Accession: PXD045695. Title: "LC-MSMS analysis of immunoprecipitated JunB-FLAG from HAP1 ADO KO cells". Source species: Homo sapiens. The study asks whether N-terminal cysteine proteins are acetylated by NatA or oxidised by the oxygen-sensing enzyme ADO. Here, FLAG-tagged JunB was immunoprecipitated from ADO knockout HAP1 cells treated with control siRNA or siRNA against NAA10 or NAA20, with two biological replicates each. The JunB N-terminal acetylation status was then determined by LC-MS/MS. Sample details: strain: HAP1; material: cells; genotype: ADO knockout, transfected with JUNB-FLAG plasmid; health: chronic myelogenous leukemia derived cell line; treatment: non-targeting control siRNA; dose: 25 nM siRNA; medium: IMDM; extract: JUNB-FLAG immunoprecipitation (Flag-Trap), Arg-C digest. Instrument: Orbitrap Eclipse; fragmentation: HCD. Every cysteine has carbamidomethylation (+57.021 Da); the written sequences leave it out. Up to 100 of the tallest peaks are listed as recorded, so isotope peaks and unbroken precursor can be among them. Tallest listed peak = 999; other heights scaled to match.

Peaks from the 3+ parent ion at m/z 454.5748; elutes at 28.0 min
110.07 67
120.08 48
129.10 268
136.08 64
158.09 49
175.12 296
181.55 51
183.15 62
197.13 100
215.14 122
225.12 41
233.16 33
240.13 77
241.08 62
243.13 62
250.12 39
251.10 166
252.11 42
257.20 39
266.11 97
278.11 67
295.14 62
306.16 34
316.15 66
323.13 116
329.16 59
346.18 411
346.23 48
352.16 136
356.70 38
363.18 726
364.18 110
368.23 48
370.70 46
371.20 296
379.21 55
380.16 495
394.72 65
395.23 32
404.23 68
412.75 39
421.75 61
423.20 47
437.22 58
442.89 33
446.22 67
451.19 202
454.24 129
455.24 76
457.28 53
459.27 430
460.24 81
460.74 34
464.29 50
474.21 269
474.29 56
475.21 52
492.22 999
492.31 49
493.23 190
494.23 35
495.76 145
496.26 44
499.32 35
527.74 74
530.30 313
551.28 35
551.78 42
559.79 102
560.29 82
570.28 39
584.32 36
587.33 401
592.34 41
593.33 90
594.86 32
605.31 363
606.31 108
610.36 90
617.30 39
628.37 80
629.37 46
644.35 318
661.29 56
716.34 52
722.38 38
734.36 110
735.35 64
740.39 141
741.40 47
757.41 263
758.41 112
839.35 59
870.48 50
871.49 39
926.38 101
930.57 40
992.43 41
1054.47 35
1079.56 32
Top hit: KKLEEELEGMR (confidence 0.99)
Mods: none
Formula: C57H100N16O20S
Theoretical neutral mass: 1360.7021 Da
Precursor mass error: +0.4 ppm
Cleavages seen: 10 of 10
Source protein: Desmoplakin (DSP, P15924)
Location: 1592-1602
Protein's organism: Homo sapiens
Measured neutral mass: 1360.703 Da
Residues whose order the peaks leave open: none
Ion assignments:
- 175.12: y1
- 306.16: y2
- 363.18: y3
- 492.22: y4
- 605.31: y5
- 734.36: y6
- 992.43: y8
- 617.30: y10^2
- 257.20: b2
- 129.10: b2^2
- 499.32: b4
- 628.37: b5
- 757.41: b6
- 379.21: b6^2
- 158.09: y1-NH3
- 474.21: y4-H2O
- 716.34: y6-H2O
- 423.20: y7-H2O^2
- 610.36: b5-H2O
- 740.39: b6-NH3
- 370.70: b6-NH3^2
- 364.18: y3 isotope
- 475.21: y4-H2O isotope
- 493.23: y4 isotope
- 494.23: y4 2nd isotope
- 606.31: y5 isotope
- 629.37: b5 isotope
- 735.35: y6 isotope
- 758.41: b6 isotope